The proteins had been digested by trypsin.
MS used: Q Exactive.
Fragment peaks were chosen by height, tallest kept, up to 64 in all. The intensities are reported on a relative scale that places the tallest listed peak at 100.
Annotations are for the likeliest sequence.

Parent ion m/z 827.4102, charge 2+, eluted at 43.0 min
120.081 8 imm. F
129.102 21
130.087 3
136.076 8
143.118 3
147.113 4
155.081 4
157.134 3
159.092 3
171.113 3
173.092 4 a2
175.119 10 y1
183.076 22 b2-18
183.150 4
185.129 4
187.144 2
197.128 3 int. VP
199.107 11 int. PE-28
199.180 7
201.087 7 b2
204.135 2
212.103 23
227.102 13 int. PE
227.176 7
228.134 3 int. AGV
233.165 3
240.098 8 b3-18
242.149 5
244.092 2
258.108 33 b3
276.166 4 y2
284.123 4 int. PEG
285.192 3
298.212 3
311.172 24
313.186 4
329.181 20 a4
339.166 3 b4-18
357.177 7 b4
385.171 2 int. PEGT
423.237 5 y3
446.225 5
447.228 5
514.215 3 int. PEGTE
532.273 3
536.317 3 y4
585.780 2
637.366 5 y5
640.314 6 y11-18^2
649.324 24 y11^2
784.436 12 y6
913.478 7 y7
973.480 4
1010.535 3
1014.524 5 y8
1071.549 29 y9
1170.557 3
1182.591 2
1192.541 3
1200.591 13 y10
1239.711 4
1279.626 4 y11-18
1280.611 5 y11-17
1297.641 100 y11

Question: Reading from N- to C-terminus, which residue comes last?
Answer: Arginine (R).

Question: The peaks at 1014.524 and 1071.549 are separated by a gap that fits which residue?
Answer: The peaks are 57.025 apart, matching glycine (G) with residue mass 57.021.

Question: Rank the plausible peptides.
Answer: EAGVPEGTEFTLFTR
Certainty: confident